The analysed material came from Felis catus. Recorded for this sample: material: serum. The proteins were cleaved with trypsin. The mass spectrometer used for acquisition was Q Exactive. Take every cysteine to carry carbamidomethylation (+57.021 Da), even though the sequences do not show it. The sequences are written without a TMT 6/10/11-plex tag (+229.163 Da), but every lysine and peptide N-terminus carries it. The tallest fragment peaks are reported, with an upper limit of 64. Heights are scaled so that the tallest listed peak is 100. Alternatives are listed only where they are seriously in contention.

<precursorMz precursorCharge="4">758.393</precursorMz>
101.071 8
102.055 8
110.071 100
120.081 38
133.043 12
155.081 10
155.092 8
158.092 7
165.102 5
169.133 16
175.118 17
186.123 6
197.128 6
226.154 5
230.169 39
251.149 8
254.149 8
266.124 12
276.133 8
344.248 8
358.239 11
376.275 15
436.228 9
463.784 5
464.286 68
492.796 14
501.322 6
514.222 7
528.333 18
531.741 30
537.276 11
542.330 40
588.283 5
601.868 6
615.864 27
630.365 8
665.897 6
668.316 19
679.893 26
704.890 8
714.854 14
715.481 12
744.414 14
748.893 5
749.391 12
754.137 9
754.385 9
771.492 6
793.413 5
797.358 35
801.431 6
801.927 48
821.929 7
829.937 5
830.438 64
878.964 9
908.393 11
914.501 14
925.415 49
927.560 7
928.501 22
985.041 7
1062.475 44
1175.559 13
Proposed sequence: QKPDGVFQEDGPVIHQEMTGGFR
Confidence in the match: almost certain
Other possibilities: none in contention
Modified residues: only the fixed ones
Calculated monoisotopic mass: 3029.5435 Da
Share of listed intensity explained: 83%
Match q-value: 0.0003
Order not fixed by the main ion series: Q1-K2, P3-D4, G20-F22
Identified fragments:
Q immonium	101.071
E immonium	102.055
H immonium	110.071
F immonium	120.081
GP internal	155.081
y1-17	158.092
PV-28 internal	169.133
y1	175.118
PV internal	197.128
cleaved tag	230.169
IH internal	251.149
GPV internal	254.149
HQ internal	266.124
FQ internal	276.133
y4	436.228
b4^2	464.286
b5^2	492.796
y9^2	531.741
y5	537.276
b6^2	542.330
y10^2	588.283
b7^2	615.864
y6	668.316
b8^2	679.893
y13^2	714.854
b2	715.481
b9^2	744.414
precursor-17^4	754.137
precursor-17^4 13C	754.385
b10-17^2	793.413
y7	797.358
b10^2	801.927
b11-17^2	821.929
b11^2	830.438
b12^2	878.964
y8-17	908.393
y8	925.415
b4	927.560
b13^2	928.501
b14^2	985.041
y9	1062.475
y10	1175.559